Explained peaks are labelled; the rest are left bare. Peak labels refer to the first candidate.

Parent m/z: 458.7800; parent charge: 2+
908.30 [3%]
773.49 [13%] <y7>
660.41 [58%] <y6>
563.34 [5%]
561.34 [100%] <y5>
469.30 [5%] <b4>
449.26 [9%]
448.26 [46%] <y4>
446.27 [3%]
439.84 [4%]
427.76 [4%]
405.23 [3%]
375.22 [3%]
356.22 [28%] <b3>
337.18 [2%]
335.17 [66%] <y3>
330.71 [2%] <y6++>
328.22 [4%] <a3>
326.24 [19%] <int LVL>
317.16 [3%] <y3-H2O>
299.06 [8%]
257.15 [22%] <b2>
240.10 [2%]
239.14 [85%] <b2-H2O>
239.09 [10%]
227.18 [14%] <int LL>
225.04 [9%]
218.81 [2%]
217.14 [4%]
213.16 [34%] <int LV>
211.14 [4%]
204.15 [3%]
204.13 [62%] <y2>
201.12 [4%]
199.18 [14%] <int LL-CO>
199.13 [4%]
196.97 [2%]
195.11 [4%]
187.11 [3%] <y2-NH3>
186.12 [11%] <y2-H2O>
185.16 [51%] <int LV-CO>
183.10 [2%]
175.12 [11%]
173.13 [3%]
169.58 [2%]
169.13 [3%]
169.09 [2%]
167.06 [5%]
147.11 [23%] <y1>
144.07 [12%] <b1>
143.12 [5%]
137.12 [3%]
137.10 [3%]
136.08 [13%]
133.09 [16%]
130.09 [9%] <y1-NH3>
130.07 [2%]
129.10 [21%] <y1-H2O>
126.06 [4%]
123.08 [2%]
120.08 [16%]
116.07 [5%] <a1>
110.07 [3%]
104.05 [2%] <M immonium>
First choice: (+42.01)-TLVLLMGK
Conf.: high, 99%
Monoisotopic mass: 915.5463 Da | Precursor mass error: -1.0 ppm | Bond coverage: 7 of 7 | Organism: Homo sapiens | Stretches of unproven order: none

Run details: The biological source of the sample is Homo sapiens. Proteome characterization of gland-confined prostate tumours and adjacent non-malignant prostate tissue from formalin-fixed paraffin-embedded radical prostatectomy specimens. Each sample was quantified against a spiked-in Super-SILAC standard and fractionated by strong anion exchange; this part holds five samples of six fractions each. Recorded for this sample: material: prostate tissue, formalin-fixed paraffin-embedded; method: Super-SILAC spike-in standard, SAX fractionation, Q Exactive; extract: whole cell protein extract, FASP digest. The digest was prepared with trypsin. Tandem mass spectra were obtained by HCD.